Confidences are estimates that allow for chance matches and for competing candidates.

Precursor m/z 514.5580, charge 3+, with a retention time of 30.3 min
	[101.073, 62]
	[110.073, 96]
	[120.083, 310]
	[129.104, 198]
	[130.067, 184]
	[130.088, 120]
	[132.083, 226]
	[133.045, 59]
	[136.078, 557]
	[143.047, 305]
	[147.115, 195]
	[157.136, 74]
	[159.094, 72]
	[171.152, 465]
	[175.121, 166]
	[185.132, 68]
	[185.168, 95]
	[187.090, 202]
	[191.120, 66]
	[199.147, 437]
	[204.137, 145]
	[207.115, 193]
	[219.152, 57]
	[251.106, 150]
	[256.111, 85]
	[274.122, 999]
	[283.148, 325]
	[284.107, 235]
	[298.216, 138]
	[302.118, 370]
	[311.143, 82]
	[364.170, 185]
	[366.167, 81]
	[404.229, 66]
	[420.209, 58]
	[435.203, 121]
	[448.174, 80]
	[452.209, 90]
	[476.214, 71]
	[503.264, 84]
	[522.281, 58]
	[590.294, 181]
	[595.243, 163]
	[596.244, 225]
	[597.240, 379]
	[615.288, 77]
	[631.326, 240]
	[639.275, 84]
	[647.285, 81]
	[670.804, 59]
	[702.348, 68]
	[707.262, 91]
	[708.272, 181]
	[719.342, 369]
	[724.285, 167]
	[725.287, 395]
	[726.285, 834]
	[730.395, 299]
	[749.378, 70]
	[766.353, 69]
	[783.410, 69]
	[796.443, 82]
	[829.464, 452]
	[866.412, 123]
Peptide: M(+15.99)TNFEHDESIM(+15.99)R
Reliability: 90%
Precursor error: +15.3 ppm | Bonds covered: 5 of 11 | Source protein: GTPase Obg (obgE, A0AAW9JWZ7) | Precursor neutral mass: 1540.652 Da | Order taken from the database: M1-T2, N3-E5, D7-E8, S9-M11
Ion assignments:
immonium H	110.073
immonium F	120.083
y1	175.121
y7-CH4SO 2+	420.209
y7 2+	452.209
y4	522.281
y10-CH4SO 2+	615.288
y10 2+	647.285
y6-CH4SO	702.348
y6	766.353
Probably mixed in: VVVVQEAQR (2+, m/z 514.31): b2 199.147, b3 298.216, y4 503.264, y5 631.326, y6 730.395, y7 829.464

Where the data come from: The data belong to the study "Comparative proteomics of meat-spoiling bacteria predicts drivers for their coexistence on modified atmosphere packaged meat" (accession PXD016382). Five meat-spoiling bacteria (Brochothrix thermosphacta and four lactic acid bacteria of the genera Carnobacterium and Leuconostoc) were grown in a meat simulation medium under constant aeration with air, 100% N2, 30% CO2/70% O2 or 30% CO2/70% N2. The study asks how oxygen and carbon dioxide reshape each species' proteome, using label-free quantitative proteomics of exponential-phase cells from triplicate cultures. Sample details: material: bacterial cells; medium: meat simulation medium; time: exponential growth phase. The protein sample was treated with trypsin for digestion. Fragmentation was carried out by HCD, with Q Exactive HF-X as the instrument.